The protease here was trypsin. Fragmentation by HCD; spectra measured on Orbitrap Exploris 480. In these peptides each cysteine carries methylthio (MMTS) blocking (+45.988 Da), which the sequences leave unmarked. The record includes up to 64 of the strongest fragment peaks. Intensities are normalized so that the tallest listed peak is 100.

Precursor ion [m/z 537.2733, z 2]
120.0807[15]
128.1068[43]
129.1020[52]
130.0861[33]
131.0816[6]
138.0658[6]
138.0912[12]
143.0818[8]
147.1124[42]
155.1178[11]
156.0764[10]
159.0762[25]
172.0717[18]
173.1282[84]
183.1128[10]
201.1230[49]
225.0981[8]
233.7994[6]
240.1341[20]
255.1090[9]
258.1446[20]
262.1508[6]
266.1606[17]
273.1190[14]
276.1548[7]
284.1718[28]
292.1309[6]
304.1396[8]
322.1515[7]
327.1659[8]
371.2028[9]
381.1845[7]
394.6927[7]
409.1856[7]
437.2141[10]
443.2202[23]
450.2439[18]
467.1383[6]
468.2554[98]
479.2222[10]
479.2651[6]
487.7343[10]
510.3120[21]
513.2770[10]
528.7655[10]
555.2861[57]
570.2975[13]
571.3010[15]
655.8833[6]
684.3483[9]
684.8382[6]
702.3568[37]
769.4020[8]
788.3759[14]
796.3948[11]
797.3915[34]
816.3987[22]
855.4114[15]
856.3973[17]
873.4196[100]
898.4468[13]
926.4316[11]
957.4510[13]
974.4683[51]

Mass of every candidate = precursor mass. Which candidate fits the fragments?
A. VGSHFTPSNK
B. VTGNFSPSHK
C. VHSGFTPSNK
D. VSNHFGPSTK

B, VTGNFSPSHK.

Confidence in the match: 99%
What each peak is:
| m/z | ion |
|---|---|
| 147.1124 | y1 |
| 284.1718 | y2 |
| 371.2028 | y3 |
| 468.2554 | y4 |
| 555.2861 | y5 |
| 702.3568 | y6 |
| 816.3987 | y7 |
| 873.4196 | y8 |
| 437.2141 | y8^2 |
| 974.4683 | y9 |
| 487.7343 | y9^2 |
| 201.1230 | b2 |
| 258.1446 | b3 |
| 129.1020 | y1-H2O |
| 130.0861 | y1-NH3 |
| 266.1606 | y2-H2O |
| 450.2439 | y4-H2O |
| 684.3483 | y6-H2O |
| 855.4114 | y8-H2O |
| 856.3973 | y8-NH3 |
| 479.2222 | y9-NH3^2 |
| 183.1128 | b2-H2O |
| 240.1341 | b3-H2O |
| 173.1282 | a2 |
| 131.0816 | internal TG-CO |
| 159.0762 | internal TG |
| 172.0717 | internal GN |
| 225.0981 | internal SH |
| 255.1090 | internal TGN-H2O |
| 273.1190 | internal TGN |
| 304.1396 | internal PSH-H2O |
| 322.1515 | internal PSH |
| 409.1856 | internal SPSH |
| 120.0807 | immonium F |